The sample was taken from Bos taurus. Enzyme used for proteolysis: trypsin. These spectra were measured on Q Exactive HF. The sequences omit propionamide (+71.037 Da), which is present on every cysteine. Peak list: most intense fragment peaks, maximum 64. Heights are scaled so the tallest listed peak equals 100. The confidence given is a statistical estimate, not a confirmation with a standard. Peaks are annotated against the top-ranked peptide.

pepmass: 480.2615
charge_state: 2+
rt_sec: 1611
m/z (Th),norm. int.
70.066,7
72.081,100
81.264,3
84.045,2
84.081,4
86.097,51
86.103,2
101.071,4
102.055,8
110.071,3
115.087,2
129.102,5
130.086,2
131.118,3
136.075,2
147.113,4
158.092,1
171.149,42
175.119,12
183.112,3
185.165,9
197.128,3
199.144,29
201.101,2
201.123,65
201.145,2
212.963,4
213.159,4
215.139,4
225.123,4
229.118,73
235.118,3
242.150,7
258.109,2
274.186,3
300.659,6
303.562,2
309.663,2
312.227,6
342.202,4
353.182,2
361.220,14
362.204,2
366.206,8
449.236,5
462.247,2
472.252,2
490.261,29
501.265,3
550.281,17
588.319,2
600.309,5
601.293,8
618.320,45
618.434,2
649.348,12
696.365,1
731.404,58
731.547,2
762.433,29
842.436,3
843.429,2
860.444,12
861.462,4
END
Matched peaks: 175.119 = y1; 274.186 = y2; 361.220 = y3; 490.261 = y4; 618.320 = y5; 309.663 = y5++; 731.404 = y6; 366.206 = y6++; 860.444 = y7; 229.118 = b2; 342.202 = b3; 158.092 = y1-NH3; 472.252 = y4-H2O; 600.309 = y5-H2O; 601.293 = y5-NH3; 300.659 = y5-H2O++; 842.436 = y7-H2O; 201.123 = a2; 242.150 = IQ internal; 258.109 = QE internal; 72.081 = imm. V; 84.045 = imm. E-H2O; 86.097 = imm. L/I; 101.071 = imm. Q; 102.055 = imm. E
Ranked matches:
* VEIQESVR | confident, 99%
PTMs: none
Matched intensity: 69%
Bond coverage: 7 of 7
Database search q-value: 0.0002
From protein: Phosphoribosyl pyrophosphate synthase-associated protein 1 (PRPSAP1, Q08DW2)
Observed mass: 958.508 Da